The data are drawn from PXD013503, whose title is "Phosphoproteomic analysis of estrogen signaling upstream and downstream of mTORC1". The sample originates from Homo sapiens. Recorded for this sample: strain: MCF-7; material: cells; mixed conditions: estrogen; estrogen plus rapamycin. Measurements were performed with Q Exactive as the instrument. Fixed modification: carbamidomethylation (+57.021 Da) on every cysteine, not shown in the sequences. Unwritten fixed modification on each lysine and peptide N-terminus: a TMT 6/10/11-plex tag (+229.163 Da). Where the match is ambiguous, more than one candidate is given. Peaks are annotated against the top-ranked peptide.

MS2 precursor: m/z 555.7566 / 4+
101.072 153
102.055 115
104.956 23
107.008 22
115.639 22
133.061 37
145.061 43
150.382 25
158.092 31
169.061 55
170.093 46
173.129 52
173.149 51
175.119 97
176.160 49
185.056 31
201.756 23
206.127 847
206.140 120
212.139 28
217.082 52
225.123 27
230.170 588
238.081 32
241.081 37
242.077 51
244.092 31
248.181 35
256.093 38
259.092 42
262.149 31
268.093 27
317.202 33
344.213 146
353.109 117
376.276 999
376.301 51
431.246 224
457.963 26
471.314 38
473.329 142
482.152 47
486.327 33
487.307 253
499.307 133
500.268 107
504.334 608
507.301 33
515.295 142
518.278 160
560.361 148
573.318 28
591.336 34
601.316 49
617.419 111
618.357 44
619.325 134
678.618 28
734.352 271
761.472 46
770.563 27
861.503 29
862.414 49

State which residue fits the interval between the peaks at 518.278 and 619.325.
Peak-to-peak difference 101.047; matches threonine (T), residue mass 101.048.

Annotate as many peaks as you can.
y1 376.276; y2 504.334; whole tag 230.170; b5 734.352; y2-NH3 487.307; b2 431.246; b3 518.278; immonium Q 101.072; b1 344.213; b4 619.325; immonium E 102.055; y3 617.419; b3-H2O 500.268; internal TD 217.082; b6 862.414; b4-H2O 601.316; y5 761.472; internal GS 145.061; internal EE 259.092; internal EE-H2O 241.081; a4 591.336; y2-H2O 486.327; internal DQ 244.092

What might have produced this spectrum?
1. NSSTDQGS[+79.9663]DEEGSLQK - 0.95
2. NSSTDQGSDEEGS[+79.9663]LQK - 0.05

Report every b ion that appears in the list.
b1, b2, b3, b4, b5 and b6.

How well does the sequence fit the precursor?
Using the theoretical m/z of 555.7572, one obtains an error of -1.1 ppm.

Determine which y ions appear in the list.
y1, y2, y3 and y5.

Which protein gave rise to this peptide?
General transcription factor 3C polypeptide 1 (GTF3C1, Q12789), residues 1061 to 1076.